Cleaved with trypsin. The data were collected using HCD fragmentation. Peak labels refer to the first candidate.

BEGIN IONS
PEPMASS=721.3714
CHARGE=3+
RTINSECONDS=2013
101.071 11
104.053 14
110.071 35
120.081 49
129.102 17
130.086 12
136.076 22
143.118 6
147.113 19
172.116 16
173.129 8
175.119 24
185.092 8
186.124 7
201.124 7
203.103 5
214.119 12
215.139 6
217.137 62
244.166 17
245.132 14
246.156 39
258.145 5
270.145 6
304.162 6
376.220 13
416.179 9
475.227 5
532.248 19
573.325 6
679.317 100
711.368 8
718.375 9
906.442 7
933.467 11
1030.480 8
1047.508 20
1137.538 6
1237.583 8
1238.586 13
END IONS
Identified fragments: 147.113 -> y1 +K, 376.220 -> y3 +TQ, 718.375 -> y6 +DQV, 933.467 -> y8 +SQ, 1047.508 -> y9 +N, 214.119 -> b2 +VN, 416.179 -> b4 +SD, 129.102 -> y1-H2O, 130.086 -> y1-NH3, 258.145 -> y2-NH3, 1030.480 -> y9-NH3, 711.368 -> b7-H2O, 186.124 -> a2, 101.071 -> imm(Q)
Best match: VNSDVLTVSTVNSQDQVTQK
Probability: 0.90
Modifications: none
Formula: C89H152N26O36
Calculated monoisotopic mass: 2161.0863 Da
Precursor mass error: +2.8 ppm
Intensity explained: 24%
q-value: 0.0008
Measured neutral mass: 2161.092 Da